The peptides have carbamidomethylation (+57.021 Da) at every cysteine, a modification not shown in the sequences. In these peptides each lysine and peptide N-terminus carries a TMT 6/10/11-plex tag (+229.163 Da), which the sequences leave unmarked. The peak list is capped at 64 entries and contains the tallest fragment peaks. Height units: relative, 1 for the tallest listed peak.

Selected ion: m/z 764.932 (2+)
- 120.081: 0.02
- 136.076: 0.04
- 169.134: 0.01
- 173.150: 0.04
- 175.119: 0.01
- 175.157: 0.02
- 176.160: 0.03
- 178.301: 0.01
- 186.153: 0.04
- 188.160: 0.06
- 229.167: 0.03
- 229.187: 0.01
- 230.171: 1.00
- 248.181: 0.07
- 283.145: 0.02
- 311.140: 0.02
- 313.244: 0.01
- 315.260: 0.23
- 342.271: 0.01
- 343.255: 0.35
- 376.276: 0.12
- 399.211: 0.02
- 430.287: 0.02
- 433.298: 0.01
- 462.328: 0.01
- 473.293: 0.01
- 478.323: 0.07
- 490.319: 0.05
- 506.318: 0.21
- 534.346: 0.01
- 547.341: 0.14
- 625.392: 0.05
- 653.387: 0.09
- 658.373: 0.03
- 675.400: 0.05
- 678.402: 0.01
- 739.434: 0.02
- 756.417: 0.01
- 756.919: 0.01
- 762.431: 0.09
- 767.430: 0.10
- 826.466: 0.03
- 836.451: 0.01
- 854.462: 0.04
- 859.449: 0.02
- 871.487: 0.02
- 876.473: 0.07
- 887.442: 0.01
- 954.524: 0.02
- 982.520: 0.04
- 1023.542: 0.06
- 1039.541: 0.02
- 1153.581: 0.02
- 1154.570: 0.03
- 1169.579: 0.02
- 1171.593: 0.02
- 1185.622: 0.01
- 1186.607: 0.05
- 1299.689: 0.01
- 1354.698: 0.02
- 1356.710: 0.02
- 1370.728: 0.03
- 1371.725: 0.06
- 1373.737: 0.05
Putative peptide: LYFNSQGNK [very high]
Molecular formula: C64[13C]8H111N15[15N]2O19; Calculated mass: 1527.8451 Da; Bonds covered: 8 of 8; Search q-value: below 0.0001; Source protein: DmX-like protein 2 (Dmxl2, Q8BPN8); Protein's organism: Mus musculus; Precursor neutral mass: 1527.849 Da
Annotation: 230.171 cleaved tag; 343.255 b1; 315.260 a1; 506.318 b2; 547.341 y3; 376.276 y1; 767.430 b4; 653.387 b3; 762.431 y5; 876.473 y6; 478.323 a2; 1023.542 y7; 675.400 y4; 490.319 y2; 1186.607 y8; 625.392 a3; 982.520 b6; 854.462 b5; 136.076 immonium Y; 658.373 y4-NH3; 826.466 a5; 859.449 y6-NH3; 283.145 internal-YF-CO; 739.434 a4; 954.524 a6; 311.140 internal-YF; 1039.541 b7; 120.081 immonium F; 1169.579 y8-NH3; 1153.581 b8; 756.919 prec-NH3++ isotope; 756.417 prec-NH3++; 473.293 y2-NH3; 836.451 b5-H2O

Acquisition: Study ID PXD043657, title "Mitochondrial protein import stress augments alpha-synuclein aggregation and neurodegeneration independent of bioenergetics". The sample was prepared from Mus musculus. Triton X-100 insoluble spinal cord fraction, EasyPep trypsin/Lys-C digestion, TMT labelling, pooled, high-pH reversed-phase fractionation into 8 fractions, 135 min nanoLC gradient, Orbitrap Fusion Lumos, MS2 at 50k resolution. The sample: material: spinal cord, Triton X-100 insoluble fraction; extract: 0.5% Triton X-100 insoluble fraction. The proteins had been digested by trypsin. Instrument of acquisition: Orbitrap Fusion Lumos.